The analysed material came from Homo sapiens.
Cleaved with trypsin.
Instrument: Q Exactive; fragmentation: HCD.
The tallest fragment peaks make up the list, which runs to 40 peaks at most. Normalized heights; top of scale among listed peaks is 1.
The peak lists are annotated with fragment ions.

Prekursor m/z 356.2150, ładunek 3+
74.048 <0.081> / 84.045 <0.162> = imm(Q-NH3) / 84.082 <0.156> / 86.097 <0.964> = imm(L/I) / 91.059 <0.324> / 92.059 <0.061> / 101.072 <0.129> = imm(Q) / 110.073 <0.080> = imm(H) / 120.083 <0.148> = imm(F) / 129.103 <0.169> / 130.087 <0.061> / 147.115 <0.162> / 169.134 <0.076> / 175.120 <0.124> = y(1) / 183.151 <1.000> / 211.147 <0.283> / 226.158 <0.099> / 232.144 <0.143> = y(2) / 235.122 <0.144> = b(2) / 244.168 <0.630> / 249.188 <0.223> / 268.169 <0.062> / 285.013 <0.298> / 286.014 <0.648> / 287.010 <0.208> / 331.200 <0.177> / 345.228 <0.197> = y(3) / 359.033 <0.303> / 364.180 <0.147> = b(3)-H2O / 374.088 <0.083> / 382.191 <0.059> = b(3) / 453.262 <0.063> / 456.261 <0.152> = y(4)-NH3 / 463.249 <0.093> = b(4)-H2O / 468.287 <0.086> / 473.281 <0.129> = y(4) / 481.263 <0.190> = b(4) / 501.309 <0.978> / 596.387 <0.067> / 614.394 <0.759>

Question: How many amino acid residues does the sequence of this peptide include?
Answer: 9 residues in total.

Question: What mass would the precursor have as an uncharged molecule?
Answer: Neutral mass = 3 × (m/z − 1.00728) = 1065.623 Da.

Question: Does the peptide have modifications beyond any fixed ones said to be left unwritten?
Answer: None to report.

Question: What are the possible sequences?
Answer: HPFVIQLGR
Reliability: very high, 99%

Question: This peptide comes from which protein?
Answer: Exportin-1 (XPO1, O14980), residues 704 to 712.

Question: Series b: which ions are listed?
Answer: b2, b3 and b4.